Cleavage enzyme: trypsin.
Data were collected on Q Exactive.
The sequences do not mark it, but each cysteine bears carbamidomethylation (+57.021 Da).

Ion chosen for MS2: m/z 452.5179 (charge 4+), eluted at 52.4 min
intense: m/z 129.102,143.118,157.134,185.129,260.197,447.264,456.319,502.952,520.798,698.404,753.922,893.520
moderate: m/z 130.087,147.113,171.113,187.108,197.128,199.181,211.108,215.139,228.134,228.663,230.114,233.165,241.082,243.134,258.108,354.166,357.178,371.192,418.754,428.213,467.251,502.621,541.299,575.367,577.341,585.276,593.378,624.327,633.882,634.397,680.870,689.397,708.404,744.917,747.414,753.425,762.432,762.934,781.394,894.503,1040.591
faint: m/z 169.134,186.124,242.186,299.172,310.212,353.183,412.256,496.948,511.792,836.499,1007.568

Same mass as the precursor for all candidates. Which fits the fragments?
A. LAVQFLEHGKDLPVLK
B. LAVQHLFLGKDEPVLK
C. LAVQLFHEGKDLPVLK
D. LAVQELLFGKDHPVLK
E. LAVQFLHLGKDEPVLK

Option D, LAVQELLFGKDHPVLK. Match counts for b and y ions: 8 for A, 8 for B, 8 for C, 19 for D and 8 for E.

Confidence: confident
What each peak is:
147.11 y1
260.20 y2
456.32 y4
228.66 y4(2+)
593.38 y5
708.40 y6
836.50 y7
418.75 y7(2+)
893.52 y8
447.26 y8(2+)
1040.59 y9
520.80 y9(2+)
577.34 y10(2+)
633.88 y11(2+)
698.40 y12(2+)
762.43 y13(2+)
185.13 b2
412.26 b4
541.30 b5
129.10 y1-H2O
130.09 y1-NH3
242.19 y2-H2O
511.79 y9-H2O(2+)
689.40 y12-H2O(2+)
753.43 y13-H2O(2+)
753.92 y13-NH3(2+)
157.13 a2
143.12 internal AV-CO
169.13 internal PV-CO
171.11 internal AV
186.12 internal GK
197.13 internal PV
215.14 internal EL-CO
228.13 internal VQ
230.11 internal QE-CO
243.13 internal EL
258.11 internal QE
299.17 internal AVQ
310.21 internal PVL
353.18 internal QEL-H2O
357.18 internal VQE
371.19 internal QEL
428.21 internal AVQE
762.93 y13(2+)+i